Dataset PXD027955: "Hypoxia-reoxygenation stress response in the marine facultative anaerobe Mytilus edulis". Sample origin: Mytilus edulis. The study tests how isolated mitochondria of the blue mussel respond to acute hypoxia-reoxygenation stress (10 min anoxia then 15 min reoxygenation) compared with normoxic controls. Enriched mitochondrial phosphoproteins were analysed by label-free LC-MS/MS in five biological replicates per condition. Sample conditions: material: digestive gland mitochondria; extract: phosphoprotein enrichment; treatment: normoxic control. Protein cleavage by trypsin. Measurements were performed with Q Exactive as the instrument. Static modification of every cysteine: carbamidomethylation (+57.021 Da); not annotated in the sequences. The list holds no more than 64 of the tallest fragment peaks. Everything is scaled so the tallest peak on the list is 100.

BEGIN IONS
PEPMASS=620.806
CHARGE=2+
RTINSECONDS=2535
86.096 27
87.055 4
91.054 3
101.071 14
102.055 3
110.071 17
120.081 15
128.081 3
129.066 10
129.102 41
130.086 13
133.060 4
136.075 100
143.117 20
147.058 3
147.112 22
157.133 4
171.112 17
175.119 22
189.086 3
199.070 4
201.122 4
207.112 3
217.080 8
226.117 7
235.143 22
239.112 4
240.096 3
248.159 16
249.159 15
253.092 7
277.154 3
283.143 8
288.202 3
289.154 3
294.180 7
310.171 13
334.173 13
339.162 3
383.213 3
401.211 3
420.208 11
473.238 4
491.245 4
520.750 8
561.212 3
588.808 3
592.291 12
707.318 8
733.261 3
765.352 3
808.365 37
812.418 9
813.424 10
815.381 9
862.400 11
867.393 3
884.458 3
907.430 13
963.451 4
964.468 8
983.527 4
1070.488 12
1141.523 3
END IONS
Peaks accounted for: y1 +K 147.11 | y2 +T 248.16 | y4 +GD 420.21 | y5 +A 491.25 | y6 +T 592.29 | y7 +D 707.32 | y8 +T 808.37 | y9 +V 907.43 | y10 +Y 1070.49 | y11 +A 1141.52 | b2 +VA 171.11 | b3 +Y 334.17 | y1-H2O 129.10 | y1-NH3 130.09 | y5-H2O 473.24 | a2 143.12 | internal AG-CO 101.07 | internal AG 129.07 | internal TD-CO 189.09 | internal TD-H2O 199.07 | internal VT 201.12 | internal TD 217.08 | immonium Y 136.08
Match: VAYVTDTAGDTK - confident
Modified residues: none
Formula: C53H85N13O21
Monoisotopic mass: 1239.5983 Da
Share of listed intensity explained: 57%
Cleavages seen: 10 of 11
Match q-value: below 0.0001
Taxon: Mytilus edulis
Observed mass: 1239.597 Da